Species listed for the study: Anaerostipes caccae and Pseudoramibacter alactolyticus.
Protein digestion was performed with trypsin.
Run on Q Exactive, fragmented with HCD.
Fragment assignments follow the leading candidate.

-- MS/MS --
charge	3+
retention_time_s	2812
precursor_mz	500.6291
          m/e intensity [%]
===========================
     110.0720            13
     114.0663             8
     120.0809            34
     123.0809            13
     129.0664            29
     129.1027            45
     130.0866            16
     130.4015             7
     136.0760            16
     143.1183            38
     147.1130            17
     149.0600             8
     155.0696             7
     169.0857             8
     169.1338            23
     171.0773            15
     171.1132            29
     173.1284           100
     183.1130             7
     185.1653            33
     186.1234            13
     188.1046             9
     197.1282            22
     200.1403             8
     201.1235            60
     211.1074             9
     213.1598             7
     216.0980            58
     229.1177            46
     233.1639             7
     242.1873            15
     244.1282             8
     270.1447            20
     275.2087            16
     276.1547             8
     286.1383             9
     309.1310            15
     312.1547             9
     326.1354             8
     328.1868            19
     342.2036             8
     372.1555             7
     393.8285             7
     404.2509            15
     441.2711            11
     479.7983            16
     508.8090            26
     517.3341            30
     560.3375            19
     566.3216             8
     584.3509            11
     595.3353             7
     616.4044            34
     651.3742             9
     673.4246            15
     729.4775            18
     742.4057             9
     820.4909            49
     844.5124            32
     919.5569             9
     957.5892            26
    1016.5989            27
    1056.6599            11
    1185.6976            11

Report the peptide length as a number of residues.
13 residues in total.

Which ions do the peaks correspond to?
216.10 → b2
129.10 → y1-H2O
616.40 → y5
844.51 → y7
517.33 → y4
957.59 → y8
328.19 → int VEV
729.48 → y6
147.11 → y1
130.09 → y1-NH3
404.25 → y3
584.35 → y10-H2O(2+)
1056.66 → y9
1185.70 → y10
441.27 → int VEVL
188.10 → a2
342.20 → int EVL
276.15 → y2

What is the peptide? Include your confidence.
TNVEVLDIVLKEK
How sure: 99%

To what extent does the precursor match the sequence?
The theoretical m/z is 500.6275, which gives an error of +3.2 ppm.

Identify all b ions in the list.
b2.

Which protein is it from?
Electron transfer flavoprotein FAD-binding domain protein (etfA, B0MCR0, Anaerostipes caccae), residues 257 to 269.

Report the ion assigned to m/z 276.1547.
m/z 276.1547 is due to y2, that is, the last 2 residues (EK), charge 1+.